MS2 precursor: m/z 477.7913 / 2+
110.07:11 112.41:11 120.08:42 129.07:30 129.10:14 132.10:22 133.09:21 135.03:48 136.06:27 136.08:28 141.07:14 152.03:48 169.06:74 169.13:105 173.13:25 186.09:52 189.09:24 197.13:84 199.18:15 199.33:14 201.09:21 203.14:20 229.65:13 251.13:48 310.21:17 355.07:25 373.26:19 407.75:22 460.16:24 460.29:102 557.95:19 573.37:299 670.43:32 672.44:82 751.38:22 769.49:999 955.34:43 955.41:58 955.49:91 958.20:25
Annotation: 373.26 (y_3 +VRV); 460.29 (y_4 +S); 573.37 (y_5 +L); 672.44 (y_6 +V); 769.49 (y_7 +P); 186.09 (b_2 +GQ); 169.06 (b_2-NH3); 169.13 (internal PV-CO); 197.13 (internal PV); 310.21 (internal PVL)
Rank 1: GQPVLSVRV
Posterior probability: 0.99
Modifications: none | Monoisotopic mass: 953.5658 Da | Matched intensity: 68% | Bonds covered: 5 of 8 | Protein: DENN domain-containing protein 4B (DENND4B, O75064) | Residues: 827-835 | Observed mass: 953.568 Da | Order taken from the database: G1-Q2, V7-V9

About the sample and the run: Sample origin: Homo sapiens. The samples were not digested with a protease. Run on Orbitrap Ascend.